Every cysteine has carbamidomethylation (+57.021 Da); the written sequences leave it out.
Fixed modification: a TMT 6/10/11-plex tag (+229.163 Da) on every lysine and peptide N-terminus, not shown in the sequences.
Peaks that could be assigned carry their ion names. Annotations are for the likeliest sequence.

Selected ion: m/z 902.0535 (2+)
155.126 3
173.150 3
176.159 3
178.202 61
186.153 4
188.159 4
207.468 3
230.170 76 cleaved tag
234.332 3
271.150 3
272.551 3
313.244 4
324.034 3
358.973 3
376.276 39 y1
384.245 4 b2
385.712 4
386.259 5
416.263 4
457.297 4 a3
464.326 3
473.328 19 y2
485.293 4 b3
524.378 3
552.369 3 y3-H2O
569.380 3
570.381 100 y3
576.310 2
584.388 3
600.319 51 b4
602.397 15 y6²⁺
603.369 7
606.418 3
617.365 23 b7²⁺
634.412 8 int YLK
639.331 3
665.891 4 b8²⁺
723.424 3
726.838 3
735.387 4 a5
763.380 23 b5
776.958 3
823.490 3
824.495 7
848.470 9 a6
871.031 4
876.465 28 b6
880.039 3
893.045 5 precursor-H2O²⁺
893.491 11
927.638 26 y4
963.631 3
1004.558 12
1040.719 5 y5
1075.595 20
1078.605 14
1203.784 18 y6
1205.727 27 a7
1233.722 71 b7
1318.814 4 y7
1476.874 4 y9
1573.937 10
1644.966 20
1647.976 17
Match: PGTDYLKPPK
Estimated probability: 99%
Elemental formula: C76[13C]12H142N15[15N]3O21 | Calculated monoisotopic mass: 1802.0911 Da | Error: +0.8 ppm | Cleavages seen: 9 of 9 | Protein match: Arginase-1 (Arg1, Q61176) | Location: 314-323 | Observed mass: 1802.092 Da

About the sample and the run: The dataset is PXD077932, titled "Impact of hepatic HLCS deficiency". Sample origin: Mus musculus. Recorded for this sample: run type: fraction series; material: liver; genotype: Hlcs floxed; time: 24 h fasted; tmt mix: eGFP-injected control and iCre-injected Hlcs liver knockout; fraction: 11. Proteins were subjected to digestion with trypsin. Mass spectrometer Orbitrap Fusion Lumos, fragmentation HCD.